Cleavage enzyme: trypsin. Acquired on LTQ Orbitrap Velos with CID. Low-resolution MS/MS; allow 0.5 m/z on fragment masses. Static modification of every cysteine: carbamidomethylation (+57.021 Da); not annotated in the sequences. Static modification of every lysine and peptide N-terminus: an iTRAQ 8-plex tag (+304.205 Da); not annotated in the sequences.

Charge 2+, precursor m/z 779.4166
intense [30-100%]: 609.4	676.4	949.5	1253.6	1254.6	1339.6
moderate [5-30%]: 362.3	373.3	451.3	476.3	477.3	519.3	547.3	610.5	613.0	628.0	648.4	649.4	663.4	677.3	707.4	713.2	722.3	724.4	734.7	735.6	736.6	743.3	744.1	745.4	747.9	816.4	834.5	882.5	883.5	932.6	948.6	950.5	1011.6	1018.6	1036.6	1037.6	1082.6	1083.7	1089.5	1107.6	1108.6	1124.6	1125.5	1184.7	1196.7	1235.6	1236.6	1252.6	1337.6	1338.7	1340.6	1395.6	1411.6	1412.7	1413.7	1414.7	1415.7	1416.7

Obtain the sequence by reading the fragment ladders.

A neutral mass of 1556.819 Da follows from the precursor at m/z 779.4166 with charge 2+.

y ladder from the C-terminus, baseline water + proton = 19.018:
y1 451.3: +432.3 = K(+304.21)
y3 609.4: +158.1 = possibly A + S, or G + T (order not shown)
y4 724.4: +115.0 = D
y6 882.5: +158.1 = possibly A + S, or G + T (order not shown)
y7 1011.6: +129.1 = E
y8 1082.6: +71.0 = A
y9 1196.7: +114.1 = N
From the last y ion to the whole peptide (MH+): 361.1 = G with the terminal +304.21

b series (read from the N-terminus; start 1.007, a proton):
b1 362.3: +361.3 = G with the terminal +304.21
b2 476.3: +114.0 = N
b3 547.3: +71.0 = A
b4 676.4: +129.1 = E
b6 834.5: +158.1 = possibly A + S, or G + T (order not shown)
b7 949.5: +115.0 = D
b8 1036.6: +87.1 = S
b9 1107.6: +71.0 = A
Last b ion to whole peptide (MH+, less water): 432.2 = K(+304.21)

Combined: GNAE[158.1]DSAK. These steps give only the mass of each gap.

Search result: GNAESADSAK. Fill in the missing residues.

The gap of 158.1 is SA, calculated 158.069.
Total: 1556.826 Da calculated, 1556.819 Da from the precursor.

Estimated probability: 0.99
Fragment annotation:
362.3: b1
451.3: y1
476.3: b2
477.3: b2 13C
519.3: a3
547.3: b3
609.4: y3
610.5: y3 13C
648.4: a4
676.4: b4
677.3: b4 13C
707.4: y4-NH3
724.4: y4
745.4: b5-H2O
816.4: b6-H2O
834.5: b6
882.5: y6
883.5: y6 13C
932.6: b7-NH3
949.5: b7
950.5: b7 13C
1011.6: y7
1018.6: b8-H2O
1036.6: b8
1037.6: b8 13C
1082.6: y8
1083.7: y8 13C
1089.5: b9-H2O
1107.6: b9
1108.6: b9 13C
1196.7: y9